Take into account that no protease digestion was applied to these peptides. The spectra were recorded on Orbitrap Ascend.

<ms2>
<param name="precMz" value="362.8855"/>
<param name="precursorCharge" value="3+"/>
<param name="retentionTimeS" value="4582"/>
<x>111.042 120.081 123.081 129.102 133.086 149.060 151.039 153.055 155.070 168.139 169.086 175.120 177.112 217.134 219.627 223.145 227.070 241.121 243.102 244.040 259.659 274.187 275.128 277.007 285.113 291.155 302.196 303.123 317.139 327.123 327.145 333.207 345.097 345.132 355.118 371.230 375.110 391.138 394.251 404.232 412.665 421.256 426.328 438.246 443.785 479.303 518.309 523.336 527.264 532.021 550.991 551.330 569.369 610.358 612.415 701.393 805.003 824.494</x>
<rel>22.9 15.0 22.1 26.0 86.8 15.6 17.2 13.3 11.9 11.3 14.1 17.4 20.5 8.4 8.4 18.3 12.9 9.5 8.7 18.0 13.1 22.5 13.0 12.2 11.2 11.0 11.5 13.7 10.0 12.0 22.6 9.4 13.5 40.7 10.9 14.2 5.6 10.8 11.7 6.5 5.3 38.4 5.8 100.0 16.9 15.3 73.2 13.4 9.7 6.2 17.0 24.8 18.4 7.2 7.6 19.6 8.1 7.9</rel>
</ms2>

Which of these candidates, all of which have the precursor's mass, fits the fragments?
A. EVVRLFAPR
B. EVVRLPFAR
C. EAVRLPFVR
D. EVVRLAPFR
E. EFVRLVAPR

C; EAVRLPFVR. Compare the matched b and y ions: 2 for A, 3 for B, 8 for C, 2 for D and 2 for E.

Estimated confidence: very strong
Peak annotations:
| m/z | ion |
|---|---|
| 120.081 | immonium F |
| 175.120 | y1 |
| 219.627 | b4-H2O^2 |
| 259.659 | y4^2 |
| 274.187 | y2 |
| 394.251 | y6^2 |
| 404.232 | y3-NH3 |
| 421.256 | y3 |
| 438.246 | b4-H2O |
| 443.785 | y7^2 |
| 479.303 | y8^2 |
| 518.309 | y4 |
| 551.330 | b5-H2O |